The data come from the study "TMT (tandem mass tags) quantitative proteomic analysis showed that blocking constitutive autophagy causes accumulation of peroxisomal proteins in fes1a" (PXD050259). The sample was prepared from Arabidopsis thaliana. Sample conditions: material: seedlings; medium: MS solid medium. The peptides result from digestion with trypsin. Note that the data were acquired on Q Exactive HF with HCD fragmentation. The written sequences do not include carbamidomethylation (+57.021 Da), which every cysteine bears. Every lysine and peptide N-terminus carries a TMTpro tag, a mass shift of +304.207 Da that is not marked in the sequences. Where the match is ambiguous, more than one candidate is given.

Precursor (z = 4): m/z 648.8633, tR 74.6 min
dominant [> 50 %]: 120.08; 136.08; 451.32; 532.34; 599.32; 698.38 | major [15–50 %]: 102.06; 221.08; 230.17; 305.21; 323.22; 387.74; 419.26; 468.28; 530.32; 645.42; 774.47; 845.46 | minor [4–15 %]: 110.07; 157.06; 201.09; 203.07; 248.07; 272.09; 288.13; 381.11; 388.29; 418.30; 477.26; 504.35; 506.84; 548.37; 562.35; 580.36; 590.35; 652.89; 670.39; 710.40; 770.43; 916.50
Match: NLIEAAEQDYEKEK, 99%
Mods: only the fixed ones
Precursor error: -0.9 ppm
Matched intensity: 43%
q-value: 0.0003
Order not shown by the fragments: A5-Q8, Y10-E11
Fragment matches: imm E = 102.06, imm Y = 136.08, tag ion = 305.21, b1 = 419.26, y1 = 451.32, a2 = 504.35, y3 2+ = 506.84, b2 = 532.34, y2-H2O = 562.35, y2 = 580.36, b3 = 645.42, y5 2+ = 652.89, y6 2+ = 710.40, b4 = 774.47